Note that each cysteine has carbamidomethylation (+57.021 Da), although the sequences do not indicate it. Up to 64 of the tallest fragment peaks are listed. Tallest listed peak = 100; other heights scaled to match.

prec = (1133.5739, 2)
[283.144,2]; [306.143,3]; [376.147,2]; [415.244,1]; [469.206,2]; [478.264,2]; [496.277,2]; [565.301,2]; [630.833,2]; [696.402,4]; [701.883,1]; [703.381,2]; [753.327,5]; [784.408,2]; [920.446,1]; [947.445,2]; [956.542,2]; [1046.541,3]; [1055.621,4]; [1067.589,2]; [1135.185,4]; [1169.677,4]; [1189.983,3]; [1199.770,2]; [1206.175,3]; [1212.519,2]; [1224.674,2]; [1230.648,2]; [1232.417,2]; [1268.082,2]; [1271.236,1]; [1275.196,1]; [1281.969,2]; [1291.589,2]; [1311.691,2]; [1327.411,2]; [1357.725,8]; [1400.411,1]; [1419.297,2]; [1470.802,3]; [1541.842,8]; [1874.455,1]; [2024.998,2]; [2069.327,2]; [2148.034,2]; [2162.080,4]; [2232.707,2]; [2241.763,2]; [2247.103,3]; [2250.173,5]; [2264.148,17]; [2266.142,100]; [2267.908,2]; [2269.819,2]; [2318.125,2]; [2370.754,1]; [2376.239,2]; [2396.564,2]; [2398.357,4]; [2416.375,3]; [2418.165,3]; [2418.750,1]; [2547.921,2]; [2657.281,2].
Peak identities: y6+ 753.33; y18+ 2025.00; b6+ 696.40; b8+ +FL 956.54; b9+ +V 1055.62; b5-H2O+ 565.30; b12-H2O+ 1311.69; p+ 2266.14
Top hit: LQNLNIFLVGCGAIGCEM[Oxidation]LK
Confidence in the match: very likely
Other candidates: -
PTMs: oxidation on M18; Formula: C98H164N26O29S3; Monoisotopic mass: 2265.1320 Da; Error: +0.6 ppm; Backbone bonds with an ion: 5 of 19; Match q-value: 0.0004; Source protein: Ubiquitin-like modifier-activating enzyme 6 (Uba6, Q8C7R4); Species: Mus musculus; Observed mass: 2265.133 Da; Residues the ladder does not order: L1-Q2, N3-I6, F7-L8, G10-I14, G15-K20

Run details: The sample material stems from Mus musculus. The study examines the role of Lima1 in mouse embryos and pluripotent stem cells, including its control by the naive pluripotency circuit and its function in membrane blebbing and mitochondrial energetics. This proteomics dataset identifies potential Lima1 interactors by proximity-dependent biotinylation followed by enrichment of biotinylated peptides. Conditions of this sample: treatment: proximity-dependent biotinylation of Lima1 interactors; extract: anti-biotin antibody enrichment of biotinylated peptides. Protease for the digest: trypsin. Instrument: timsTOF Pro. Note that fragments of known charge are reported as if singly charged.